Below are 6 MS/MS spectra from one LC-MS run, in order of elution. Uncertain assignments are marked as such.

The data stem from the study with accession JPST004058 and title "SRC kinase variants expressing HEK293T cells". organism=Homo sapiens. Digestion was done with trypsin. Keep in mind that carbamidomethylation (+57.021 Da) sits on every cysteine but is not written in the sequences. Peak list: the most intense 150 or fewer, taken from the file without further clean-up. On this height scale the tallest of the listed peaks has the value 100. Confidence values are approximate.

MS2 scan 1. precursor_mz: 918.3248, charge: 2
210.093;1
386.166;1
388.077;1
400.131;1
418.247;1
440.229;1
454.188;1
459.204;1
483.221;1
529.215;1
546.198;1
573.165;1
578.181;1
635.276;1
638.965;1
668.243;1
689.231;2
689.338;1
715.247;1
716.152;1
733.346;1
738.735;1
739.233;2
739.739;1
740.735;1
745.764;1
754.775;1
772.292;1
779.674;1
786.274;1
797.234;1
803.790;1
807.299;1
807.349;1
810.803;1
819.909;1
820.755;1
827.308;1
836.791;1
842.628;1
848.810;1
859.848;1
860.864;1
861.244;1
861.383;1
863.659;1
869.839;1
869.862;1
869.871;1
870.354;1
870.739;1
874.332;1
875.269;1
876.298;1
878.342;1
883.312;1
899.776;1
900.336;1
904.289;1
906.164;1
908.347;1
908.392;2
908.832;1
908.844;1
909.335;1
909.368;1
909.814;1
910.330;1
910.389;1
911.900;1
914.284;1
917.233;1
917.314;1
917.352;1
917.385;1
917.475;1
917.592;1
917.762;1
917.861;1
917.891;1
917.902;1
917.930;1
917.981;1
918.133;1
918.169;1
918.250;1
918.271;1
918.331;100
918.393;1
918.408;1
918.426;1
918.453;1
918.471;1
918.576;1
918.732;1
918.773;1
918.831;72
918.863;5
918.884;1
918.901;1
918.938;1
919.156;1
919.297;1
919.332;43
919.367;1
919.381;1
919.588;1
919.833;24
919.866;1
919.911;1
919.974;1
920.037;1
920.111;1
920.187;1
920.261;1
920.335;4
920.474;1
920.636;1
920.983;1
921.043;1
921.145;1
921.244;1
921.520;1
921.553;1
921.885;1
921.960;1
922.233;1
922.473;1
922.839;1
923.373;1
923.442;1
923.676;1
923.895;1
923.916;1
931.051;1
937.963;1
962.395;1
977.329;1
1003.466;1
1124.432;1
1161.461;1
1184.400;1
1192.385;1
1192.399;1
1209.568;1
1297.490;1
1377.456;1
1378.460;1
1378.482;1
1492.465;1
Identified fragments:
y3 +Y(ph)CR: 578.18
y4 +H: 715.25
y5 +C: 875.27
y10: 1377.46
y10^2: 689.23
b4: 459.20
p-NH3^2: 909.81
p^2: 918.33
y10 iso1: 1378.46
Possible peptides:
#1 ACVQGECGVCHY(ph)CR, probable, 90%
Monoisotopic mass: 1834.6409 Da | Matched intensity: 33% | Residues the ladder does not order: A1-Q4, G5-V9, Y12-R14

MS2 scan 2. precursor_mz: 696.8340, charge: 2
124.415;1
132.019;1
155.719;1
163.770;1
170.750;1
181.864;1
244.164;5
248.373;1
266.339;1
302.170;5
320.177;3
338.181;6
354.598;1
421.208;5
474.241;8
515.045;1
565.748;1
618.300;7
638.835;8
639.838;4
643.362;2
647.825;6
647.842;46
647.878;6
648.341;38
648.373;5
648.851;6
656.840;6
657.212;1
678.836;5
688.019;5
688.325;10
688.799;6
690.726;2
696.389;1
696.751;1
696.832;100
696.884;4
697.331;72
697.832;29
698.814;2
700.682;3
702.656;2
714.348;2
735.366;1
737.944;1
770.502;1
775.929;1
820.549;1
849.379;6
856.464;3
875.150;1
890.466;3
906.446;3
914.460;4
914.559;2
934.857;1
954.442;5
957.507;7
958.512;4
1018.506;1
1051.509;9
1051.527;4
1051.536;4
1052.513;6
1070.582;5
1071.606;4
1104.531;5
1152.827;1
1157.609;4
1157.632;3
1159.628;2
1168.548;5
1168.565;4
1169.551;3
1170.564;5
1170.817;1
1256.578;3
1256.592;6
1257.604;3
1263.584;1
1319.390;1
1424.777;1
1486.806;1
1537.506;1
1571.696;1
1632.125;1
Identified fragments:
y2 +PK: 244.16
y8: 954.44
y10 +LT: 1168.57
b3 +HSL: 338.18
y7-H2O: 849.38
y8-H3PO4: 856.46
y9-H3PO4: 957.51
y10-H3PO4: 1070.58
y11-H3PO4: 1157.61
b3-H2O: 320.18
b10-H3PO4: 1051.51
p-H3PO4^2: 647.84
p-NH3^2: 688.33
p^2: 696.83
int(SLT): 302.17
p-H3PO4^2 iso1: 648.34
p^2 iso1: 697.33
p^2 iso2: 697.83
y9-H3PO4 iso1: 958.51
b10-H3PO4 iso1: 1052.51
Possible peptides:
#1 HSLTSQSQIS(ph)PK, favoured, 75%
#2 HSLTSQS(ph)QISPK, outside chance, 10%
#3 HSLTS(ph)QSQISPK, outside chance, 5%
Localization is not certain.

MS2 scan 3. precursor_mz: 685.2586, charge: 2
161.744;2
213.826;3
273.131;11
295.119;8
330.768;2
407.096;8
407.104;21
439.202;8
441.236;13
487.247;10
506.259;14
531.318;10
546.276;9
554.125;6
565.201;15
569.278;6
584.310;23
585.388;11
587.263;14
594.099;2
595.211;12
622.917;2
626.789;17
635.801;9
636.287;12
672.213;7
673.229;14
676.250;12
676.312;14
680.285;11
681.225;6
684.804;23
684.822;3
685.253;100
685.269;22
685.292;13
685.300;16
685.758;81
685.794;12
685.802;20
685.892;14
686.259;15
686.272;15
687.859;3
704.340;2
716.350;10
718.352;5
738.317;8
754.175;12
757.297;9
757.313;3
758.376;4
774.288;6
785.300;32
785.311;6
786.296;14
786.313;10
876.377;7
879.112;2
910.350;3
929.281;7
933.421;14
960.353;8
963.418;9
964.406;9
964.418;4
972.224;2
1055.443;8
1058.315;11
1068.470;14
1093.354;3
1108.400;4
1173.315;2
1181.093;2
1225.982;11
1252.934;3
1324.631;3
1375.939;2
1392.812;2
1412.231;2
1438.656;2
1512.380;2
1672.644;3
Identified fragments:
y4: 569.28
y5 +F: 716.35
y6 +C: 876.38
y7 +S: 963.42
b2 +YY(ph): 407.10
b6: 929.28
b7 +E: 1058.32
y8-NH3^2: 595.21
p-H2O^2: 676.25
p^2: 685.25
y7 iso1: 964.42
Possible peptides:
#1 YY(ph)SCFQEHR, favoured, 70%
#2 Y(ph)YSCFQEHR, outside chance, 25%
Localization is not certain.

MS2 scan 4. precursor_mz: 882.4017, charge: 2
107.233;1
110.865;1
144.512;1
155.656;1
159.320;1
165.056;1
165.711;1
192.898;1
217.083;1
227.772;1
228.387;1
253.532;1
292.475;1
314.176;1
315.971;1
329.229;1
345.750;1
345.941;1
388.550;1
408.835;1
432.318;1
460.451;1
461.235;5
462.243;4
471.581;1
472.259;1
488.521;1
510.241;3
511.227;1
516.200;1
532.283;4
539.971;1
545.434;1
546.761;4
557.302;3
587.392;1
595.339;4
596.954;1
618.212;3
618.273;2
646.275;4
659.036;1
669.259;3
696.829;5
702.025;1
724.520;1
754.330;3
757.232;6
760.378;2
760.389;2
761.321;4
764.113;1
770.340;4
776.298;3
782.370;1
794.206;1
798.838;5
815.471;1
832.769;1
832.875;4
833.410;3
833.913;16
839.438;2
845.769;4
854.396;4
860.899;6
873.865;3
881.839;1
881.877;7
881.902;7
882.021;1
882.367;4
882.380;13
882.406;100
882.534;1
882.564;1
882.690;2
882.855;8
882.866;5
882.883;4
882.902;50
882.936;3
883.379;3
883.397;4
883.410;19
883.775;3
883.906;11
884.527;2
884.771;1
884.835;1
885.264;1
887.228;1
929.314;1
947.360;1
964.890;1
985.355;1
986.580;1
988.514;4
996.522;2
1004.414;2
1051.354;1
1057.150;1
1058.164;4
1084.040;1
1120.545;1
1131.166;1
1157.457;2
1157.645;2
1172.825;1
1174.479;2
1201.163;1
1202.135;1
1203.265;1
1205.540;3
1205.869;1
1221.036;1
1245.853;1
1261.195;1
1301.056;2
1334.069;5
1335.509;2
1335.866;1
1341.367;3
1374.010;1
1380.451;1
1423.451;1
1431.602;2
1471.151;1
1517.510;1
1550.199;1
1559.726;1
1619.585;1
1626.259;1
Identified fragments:
y7: 760.39
y9 +LD: 988.51
b5: 510.24
b7 +VS(ph): 776.30
b9 +LD: 1004.41
b13: 1431.60
y5-H2O: 557.30
p-H3PO4^2: 833.41
p^2: 882.41
Possible peptides:
#1 GLSDHVS(ph)LDGQELGTR, uncertain, 60%

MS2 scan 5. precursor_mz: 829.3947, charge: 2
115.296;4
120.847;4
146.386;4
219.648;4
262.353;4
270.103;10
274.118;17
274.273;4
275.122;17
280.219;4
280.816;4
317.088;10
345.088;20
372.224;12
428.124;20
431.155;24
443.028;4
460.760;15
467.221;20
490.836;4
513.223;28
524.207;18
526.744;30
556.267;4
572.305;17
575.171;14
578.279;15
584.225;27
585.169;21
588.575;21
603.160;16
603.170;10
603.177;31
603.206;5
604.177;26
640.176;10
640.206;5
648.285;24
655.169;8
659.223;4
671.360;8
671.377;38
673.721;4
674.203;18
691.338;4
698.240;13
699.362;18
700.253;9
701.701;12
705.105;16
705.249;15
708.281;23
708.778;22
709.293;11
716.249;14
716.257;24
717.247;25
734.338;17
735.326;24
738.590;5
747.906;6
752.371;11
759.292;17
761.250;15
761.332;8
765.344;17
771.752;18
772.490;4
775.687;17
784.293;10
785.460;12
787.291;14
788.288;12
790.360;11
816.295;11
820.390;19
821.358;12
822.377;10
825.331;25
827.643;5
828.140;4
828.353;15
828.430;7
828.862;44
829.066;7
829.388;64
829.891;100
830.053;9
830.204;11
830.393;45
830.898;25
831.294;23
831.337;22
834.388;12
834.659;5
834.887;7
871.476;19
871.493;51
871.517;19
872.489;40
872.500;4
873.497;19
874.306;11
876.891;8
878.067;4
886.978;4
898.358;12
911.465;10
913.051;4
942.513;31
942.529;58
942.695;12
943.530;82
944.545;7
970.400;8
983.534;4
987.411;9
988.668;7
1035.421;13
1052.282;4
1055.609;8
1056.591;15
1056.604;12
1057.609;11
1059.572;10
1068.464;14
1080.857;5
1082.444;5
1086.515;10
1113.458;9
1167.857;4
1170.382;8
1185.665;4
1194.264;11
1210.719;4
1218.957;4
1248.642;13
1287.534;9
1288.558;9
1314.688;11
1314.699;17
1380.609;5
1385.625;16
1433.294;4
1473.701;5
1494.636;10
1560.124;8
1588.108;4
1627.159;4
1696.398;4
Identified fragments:
y3 +QPK: 372.22
y5 +AE: 572.31
y6 +V: 671.38
y8 +SL: 871.49
y9 +A: 942.53
y10 +I: 1055.61
b2 +TY(ph): 345.09
b4 +EE: 603.17
b5 +I: 716.26
b6 +A: 787.29
b8 +SL: 987.41
b4-H2O: 585.17
b5-H2O: 698.24
b9-H2O: 1068.46
b13-NH3: 1494.64
a2: 317.09
p-H2O^2: 820.39
p^2: 829.39
b6 iso1: 788.29
p^2 iso1: 829.89
p^2 iso2: 830.39
p^2 iso3: 830.90
y8 iso1: 872.49
y8 iso1: 872.50
y8 iso2: 873.50
Possible peptides:
#1 TY(ph)EEIASLVAEQPK, secure, 99%
Monoisotopic mass: 1656.7648 Da | Matched intensity: 30% | Residues the ladder does not order: T1-Y2, S7-L8, A10-E11, Q12-K14

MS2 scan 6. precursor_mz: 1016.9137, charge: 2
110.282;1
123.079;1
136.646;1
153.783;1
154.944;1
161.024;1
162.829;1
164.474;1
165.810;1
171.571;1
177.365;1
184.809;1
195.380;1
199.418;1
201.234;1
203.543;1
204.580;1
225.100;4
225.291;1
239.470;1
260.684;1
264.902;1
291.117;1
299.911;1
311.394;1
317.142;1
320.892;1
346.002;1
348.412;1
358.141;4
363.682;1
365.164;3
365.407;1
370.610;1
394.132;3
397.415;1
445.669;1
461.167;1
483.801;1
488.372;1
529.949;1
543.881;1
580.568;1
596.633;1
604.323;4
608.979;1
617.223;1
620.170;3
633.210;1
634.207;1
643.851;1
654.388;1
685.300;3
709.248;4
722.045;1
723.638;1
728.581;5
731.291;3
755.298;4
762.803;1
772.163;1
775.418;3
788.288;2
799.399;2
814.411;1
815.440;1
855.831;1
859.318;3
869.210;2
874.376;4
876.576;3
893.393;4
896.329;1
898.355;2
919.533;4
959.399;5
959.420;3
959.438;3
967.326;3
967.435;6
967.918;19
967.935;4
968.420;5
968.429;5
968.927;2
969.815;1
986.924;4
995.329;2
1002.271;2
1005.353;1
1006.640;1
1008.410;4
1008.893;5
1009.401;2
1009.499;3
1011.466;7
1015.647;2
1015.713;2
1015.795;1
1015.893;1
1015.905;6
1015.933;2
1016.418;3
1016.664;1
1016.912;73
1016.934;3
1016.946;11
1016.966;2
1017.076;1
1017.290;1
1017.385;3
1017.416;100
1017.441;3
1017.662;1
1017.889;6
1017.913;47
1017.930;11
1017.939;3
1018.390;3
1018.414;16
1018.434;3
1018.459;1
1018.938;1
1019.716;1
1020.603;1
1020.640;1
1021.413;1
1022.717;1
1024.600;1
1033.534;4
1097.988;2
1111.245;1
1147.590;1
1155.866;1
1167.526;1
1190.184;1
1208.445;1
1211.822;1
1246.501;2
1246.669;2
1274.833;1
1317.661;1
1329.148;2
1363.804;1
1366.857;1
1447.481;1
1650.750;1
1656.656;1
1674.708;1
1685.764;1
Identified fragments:
y5: 604.32
y10: 1147.59
y11 +V: 1246.67
b2 +HS: 225.10
b7-NH3: 869.21
b15-NH3^2: 855.83
p-H3PO4^2: 967.92
p-NH3^2: 1008.41
p^2: 1016.91
p-H3PO4^2 iso1: 968.42
p-H3PO4^2 iso2: 968.93
Possible peptides:
#1 HSNS(ph)NS(ph)VDDTIVALNMR, favoured, 75%
#2 HS(ph)NSNS(ph)VDDTIVALNMR, outside chance, 10%
Localization is not certain.